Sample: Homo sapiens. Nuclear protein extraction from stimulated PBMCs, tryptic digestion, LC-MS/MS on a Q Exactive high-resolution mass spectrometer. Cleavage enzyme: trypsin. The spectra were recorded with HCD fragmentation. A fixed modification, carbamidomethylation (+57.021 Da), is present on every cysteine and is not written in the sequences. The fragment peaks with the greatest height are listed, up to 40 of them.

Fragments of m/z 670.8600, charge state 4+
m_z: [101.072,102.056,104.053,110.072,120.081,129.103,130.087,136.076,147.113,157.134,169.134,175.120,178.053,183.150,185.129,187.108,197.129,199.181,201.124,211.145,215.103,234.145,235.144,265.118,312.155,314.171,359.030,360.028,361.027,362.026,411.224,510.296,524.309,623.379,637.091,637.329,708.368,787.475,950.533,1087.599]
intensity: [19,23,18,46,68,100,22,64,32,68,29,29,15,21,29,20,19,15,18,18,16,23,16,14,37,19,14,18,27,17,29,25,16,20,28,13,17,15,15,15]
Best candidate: LPVDVVVNASNEDLKHYGGLAAALSK (0.90)
Modified residues: none
Calculated mass: 2679.4232 Da
Intensity explained: 52%
Backbone bonds with an ion: 8 of 25
Protein match: Protein mono-ADP-ribosyltransferase PARP14 (PARP14, Q460N5)
Residues: 814-839
Species: Homo sapiens
Measured neutral mass: 2679.411 Da
Ions assigned:
147.113 y(1)
234.145 y(2)
787.475 y(9)
950.533 y(10)
1087.599 y(11)
211.145 b(2)
524.309 b(5)
623.379 b(6)
129.103 y(1)-H2O
130.087 y(1)-NH3
201.124 y(4)-NH3++
183.150 a(2)
312.155 PVD internal
314.171 VDV internal
411.224 PVDV internal
510.296 PVDVV internal
102.056 E immonium
110.072 H immonium
136.076 Y immonium